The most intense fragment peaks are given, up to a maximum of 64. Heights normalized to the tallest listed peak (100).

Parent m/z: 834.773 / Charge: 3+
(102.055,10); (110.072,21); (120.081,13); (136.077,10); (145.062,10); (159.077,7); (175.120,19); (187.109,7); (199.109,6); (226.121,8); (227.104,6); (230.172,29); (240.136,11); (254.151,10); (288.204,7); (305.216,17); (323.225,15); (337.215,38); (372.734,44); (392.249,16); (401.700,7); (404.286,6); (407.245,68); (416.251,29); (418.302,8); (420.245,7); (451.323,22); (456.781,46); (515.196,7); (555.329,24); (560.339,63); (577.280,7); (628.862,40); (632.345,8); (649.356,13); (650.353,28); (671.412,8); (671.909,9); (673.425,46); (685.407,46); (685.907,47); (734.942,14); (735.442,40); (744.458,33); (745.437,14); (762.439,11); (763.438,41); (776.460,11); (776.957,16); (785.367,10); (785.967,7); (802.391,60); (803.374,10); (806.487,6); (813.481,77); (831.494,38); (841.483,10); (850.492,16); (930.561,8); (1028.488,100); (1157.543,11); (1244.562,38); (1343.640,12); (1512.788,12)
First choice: (tmtpro)-SPALASVASAVSEPEPQC(cam)ELR
Assignment confidence: confident
Modified residues: a TMTpro tag on the N-terminus and carbamidomethylation on C18
Bond coverage: 14 of 20
From protein: Family with sequence similarity 8, member A1 (Fam8a1, Q3URQ4)
Residues: 45-65
Precursor neutral mass: 2501.297 Da
Order not shown by the fragments: P2-A3, A8-A10, P14-E15, P16-Q17, C18-E19
Fragment matches: 175.120 y_1+ +R, 288.204 y_2+ +L, 577.280 y_4+ +C(cam)E, 802.391 y_6+ +PQ, 401.700 y_6++, 1028.488 y_8+ +PE, 1157.543 y_9+ +E, 1244.562 y_10+ +S, 1343.640 y_11+ +V, 392.249 b_1+ +(tmtpro)-S, 560.339 b_3+ +PA, 673.425 b_4+ +L, 744.458 b_5+ +A, 831.494 b_6+ +S, 930.561 b_7+ +V, 785.367 y_6-NH3+, 813.481 b_6-H2O+, 515.196 EPQC(cam) internal, 102.055 imm E, 305.216 tag ion

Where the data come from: The sample was obtained from Mus musculus. Experimental condition: material: medial prefrontal cortex. The digesting enzyme was trypsin. Instrument used: Orbitrap Fusion Lumos.